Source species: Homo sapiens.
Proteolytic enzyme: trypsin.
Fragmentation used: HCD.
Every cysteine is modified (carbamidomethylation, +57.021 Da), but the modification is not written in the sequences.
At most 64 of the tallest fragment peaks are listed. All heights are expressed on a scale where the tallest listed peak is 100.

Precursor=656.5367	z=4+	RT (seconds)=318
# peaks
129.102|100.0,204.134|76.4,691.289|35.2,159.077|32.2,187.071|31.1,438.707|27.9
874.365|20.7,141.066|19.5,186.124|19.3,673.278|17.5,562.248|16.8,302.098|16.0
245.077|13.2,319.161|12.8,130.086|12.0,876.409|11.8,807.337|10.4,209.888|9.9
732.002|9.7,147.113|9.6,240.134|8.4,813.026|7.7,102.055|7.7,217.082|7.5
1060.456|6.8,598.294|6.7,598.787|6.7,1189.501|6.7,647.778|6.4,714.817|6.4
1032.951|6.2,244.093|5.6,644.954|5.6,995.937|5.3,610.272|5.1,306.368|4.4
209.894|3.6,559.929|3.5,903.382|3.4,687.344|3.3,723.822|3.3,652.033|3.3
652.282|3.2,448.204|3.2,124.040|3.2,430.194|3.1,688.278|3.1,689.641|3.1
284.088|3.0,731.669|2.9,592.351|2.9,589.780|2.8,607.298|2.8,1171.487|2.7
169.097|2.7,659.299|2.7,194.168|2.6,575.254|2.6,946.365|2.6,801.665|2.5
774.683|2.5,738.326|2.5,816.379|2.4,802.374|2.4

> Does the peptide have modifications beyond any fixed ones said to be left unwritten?
The answer is no.

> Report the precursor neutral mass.
M = (m/z − 1.00728) × 4 = 2622.118 Da.

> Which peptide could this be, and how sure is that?
GEDEKEEEDRKETGDGKENEDGK - very high, 99%

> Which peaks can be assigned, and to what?
147.11 y1 | 204.13 y2 | 319.16 y3 | 448.20 y4 | 562.25 y5 | 691.29 y6 | 876.41 y8 | 438.71 y8++ | 575.25 y11++ | 559.93 y15+++ | 1032.95 y18++ | 731.67 y19+++ | 774.68 y20+++ | 813.03 y21+++ | 187.07 b2 | 302.10 b3 | 688.28 b6 | 946.37 b8 | 874.37 b15++ | 644.95 b17+++ | 807.34 b21+++ | 129.10 y1-H2O | 130.09 y1-NH3 | 186.12 y2-H2O | 430.19 y4-H2O | 673.28 y6-H2O | 284.09 b3-H2O | 159.08 a2 | 652.03 parent-H2O++++ | 652.28 parent-NH3++++ | 217.08 int ED-CO | 244.09 int EN | 245.08 int ED | 102.06 immonium E

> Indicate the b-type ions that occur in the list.
b2, b3, b6, b8, b15, b17 and b21.

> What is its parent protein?
High mobility group nucleosome-binding domain-containing protein 5 (HMGN5, P82970), residues 193 to 215.